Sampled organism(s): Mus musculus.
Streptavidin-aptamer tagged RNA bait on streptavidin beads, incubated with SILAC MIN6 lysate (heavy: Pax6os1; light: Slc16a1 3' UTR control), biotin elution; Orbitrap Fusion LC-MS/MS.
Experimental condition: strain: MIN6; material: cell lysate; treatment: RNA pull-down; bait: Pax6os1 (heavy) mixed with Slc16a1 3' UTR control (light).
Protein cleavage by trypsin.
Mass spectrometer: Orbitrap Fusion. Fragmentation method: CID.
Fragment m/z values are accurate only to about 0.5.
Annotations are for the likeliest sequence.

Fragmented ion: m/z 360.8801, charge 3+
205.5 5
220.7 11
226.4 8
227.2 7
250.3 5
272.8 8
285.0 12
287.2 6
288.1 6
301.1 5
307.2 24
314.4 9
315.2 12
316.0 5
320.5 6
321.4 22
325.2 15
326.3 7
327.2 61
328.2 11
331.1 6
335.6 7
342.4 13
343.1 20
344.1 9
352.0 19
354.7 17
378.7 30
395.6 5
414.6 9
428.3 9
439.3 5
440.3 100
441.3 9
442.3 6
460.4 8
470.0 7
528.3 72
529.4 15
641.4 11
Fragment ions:
y(3): 325.2
y(4): 440.3
y(4)^2: 220.7
b(2): 250.3
b(4): 528.3
b(5): 641.4
b(5)^2: 321.4
b(6)^2: 378.7
b(7)^2: 428.3
y(4) iso1: 441.3
b(4) iso1: 529.4
Candidates, best first:
1. K[+8.0142]LYDIDVAK[+8.0142] (95%)
Modified residues: a heavy SILAC label on K1 and a heavy SILAC label on K9
Calculated monoisotopic mass: 1079.6198 Da
Error: -1.2 ppm
Cleavages seen: 5 of 8
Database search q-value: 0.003
Taxon: Mus musculus
Precursor neutral mass: 1079.618 Da